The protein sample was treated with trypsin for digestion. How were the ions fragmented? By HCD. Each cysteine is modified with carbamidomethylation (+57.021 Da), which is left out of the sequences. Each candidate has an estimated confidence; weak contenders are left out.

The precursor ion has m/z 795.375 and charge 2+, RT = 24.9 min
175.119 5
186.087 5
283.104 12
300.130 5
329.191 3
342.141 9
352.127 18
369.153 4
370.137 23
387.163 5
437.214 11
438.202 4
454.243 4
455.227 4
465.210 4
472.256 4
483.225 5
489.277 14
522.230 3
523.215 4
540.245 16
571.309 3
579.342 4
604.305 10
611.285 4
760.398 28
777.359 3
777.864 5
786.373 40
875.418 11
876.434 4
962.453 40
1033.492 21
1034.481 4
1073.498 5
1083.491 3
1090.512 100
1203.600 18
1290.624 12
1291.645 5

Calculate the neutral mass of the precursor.
1588.735 Da, from (m/z − 1.00728) × 2.

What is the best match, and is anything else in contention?
QGNSLGASDGVDNTVR - very likely, 90%

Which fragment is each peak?
175.119 y1, 186.087 b2, 283.104 b3-17, 300.130 b3, 369.153 b4-18, 370.137 b4-17, 387.163 b4, 472.256 y4-17, 483.225 b5-17, 489.277 y4, 540.245 b6-17, 604.305 y5, 611.285 b7-17, 760.398 y7, 786.373 parent-18(2+), 875.418 y8, 962.453 y9, 1033.492 y10, 1090.512 y11, 1203.600 y12, 1290.624 y13

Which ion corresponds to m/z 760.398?
m/z 760.398 corresponds to y7, i.e. the last 7 residues (GVDNTVR), charge 1+.

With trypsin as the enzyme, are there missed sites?
None were missed.